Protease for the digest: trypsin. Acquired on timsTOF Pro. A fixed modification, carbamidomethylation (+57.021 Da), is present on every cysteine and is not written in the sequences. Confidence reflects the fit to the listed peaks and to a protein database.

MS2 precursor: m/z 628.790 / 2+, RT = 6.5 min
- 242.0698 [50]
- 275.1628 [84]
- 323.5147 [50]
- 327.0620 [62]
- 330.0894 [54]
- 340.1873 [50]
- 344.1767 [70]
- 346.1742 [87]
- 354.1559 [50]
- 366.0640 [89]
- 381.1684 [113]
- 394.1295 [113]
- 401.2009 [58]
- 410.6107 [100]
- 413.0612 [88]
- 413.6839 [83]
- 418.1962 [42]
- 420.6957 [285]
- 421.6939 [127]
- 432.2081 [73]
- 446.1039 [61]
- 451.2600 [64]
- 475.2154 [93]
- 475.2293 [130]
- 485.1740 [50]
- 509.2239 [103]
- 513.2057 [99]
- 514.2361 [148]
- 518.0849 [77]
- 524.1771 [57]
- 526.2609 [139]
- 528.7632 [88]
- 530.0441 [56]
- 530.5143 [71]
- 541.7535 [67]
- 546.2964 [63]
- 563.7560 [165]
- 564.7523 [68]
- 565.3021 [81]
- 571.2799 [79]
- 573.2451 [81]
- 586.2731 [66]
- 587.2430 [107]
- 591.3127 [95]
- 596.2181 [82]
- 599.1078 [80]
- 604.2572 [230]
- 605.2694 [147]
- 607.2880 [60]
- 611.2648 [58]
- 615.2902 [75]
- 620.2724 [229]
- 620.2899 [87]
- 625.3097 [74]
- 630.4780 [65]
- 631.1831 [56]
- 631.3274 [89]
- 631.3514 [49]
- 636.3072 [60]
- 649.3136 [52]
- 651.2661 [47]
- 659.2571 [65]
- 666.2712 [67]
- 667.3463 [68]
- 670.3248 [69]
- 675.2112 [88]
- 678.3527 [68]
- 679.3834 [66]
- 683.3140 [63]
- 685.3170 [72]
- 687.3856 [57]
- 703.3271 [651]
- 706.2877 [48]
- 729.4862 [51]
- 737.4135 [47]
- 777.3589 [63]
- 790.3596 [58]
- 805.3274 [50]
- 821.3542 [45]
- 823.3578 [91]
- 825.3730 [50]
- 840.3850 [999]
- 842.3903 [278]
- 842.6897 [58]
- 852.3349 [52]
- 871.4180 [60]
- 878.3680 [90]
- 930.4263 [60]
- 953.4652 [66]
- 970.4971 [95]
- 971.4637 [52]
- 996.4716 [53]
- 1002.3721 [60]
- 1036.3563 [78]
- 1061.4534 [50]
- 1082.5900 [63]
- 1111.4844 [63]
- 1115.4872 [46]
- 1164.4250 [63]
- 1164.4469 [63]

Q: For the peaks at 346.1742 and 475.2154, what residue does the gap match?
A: Difference 129.0412, in line with glutamate (E) (residue mass 129.0426).

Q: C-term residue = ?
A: It is arginine (R).

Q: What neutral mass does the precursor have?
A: Multiplying (m/z − 1.00728) by 2 gives a neutral mass of 1255.565 Da.

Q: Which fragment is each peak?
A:
ion	m/z
y3+	346.17
y4+	475.22
y5+	604.26
y6+	703.33
y7+	840.39
y7++	420.70
y8+	953.47
y10++	571.28
y6-H2O+	685.32
y7-NH3+	823.36
p-NH3++	620.27
int TIHV	451.26

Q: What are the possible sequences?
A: DSTIHVEENGR
Conf.: 99%

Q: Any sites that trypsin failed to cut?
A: Missed cleavages: none.